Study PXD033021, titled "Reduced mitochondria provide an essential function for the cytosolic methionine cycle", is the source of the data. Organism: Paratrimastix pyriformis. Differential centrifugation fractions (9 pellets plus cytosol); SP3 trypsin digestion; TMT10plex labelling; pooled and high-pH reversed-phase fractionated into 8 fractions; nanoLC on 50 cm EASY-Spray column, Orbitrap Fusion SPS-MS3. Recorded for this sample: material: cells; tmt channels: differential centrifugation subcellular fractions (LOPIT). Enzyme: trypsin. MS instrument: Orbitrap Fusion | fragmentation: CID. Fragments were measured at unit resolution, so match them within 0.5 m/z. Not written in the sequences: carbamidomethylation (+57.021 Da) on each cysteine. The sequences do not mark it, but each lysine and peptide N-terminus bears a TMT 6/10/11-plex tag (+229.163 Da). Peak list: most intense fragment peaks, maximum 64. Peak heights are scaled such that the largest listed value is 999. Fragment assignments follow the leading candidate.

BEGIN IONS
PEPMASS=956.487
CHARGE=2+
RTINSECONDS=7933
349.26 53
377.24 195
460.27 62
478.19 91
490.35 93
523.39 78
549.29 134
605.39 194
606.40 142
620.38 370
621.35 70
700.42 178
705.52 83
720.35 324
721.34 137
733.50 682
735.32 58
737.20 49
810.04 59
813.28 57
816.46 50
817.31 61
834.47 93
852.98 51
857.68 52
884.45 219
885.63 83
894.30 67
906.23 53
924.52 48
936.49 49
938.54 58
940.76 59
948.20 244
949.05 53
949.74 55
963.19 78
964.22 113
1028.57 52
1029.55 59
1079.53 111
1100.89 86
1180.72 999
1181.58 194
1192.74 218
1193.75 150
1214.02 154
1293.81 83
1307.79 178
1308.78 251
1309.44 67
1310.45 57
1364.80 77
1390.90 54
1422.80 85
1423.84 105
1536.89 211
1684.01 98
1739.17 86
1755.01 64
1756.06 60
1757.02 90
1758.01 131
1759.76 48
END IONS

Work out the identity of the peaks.
523.39 = y5+; 735.32 = y7+; 1192.74 = y11+; 1307.79 = y12+; 1422.80 = y13+; 377.24 = b1+; 490.35 = b2+; 605.39 = b3+; 720.35 = b4+; 349.26 = a1+; 834.47 = b5+ or y8+; 721.34 = b4+ isotope; 1193.75 = y11+ isotope

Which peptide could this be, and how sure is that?
#1 FIDDNDEVLVSGFGR [0.99]

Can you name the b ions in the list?
b1, b2, b3 and b4.